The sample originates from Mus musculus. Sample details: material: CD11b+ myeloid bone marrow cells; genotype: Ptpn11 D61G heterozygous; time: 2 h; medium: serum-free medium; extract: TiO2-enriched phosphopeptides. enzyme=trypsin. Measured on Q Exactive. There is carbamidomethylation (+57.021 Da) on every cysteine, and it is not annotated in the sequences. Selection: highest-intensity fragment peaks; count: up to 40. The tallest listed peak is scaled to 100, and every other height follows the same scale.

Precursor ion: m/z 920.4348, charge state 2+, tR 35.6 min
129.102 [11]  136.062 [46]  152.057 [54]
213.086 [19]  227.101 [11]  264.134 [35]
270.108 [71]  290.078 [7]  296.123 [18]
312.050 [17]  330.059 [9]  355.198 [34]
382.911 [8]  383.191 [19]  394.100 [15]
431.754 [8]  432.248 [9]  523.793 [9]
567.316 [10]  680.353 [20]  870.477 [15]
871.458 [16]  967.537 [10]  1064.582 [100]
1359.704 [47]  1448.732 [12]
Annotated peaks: y1-H2O = 129.102; b2 = 213.086; int PE = 227.101; b3 = 270.108; a4 = 355.198; b4 = 383.191; int PES[Phospho] = 394.100; y4 = 432.248; y10-H2O^2+ = 523.793; y13-H3PO4^2+ = 680.353; y8 = 870.477; y9 = 967.537; y10 = 1064.582; y13-H3PO4 = 1359.704
Hits:
1) DPGLPES[Phospho]PPPGQRPSTK (confidence 0.99)
Elemental formula: C76H123N22O29P | Theoretical neutral mass: 1838.8564 Da | Mass error: -0.7 ppm | Intensity explained: 62% | Bond coverage: 7 of 16 | Organism: Mus musculus | Neutral mass: 1838.855 Da | Order not shown by the fragments: D1-P2, P5-S7, P10-R13, P14-K17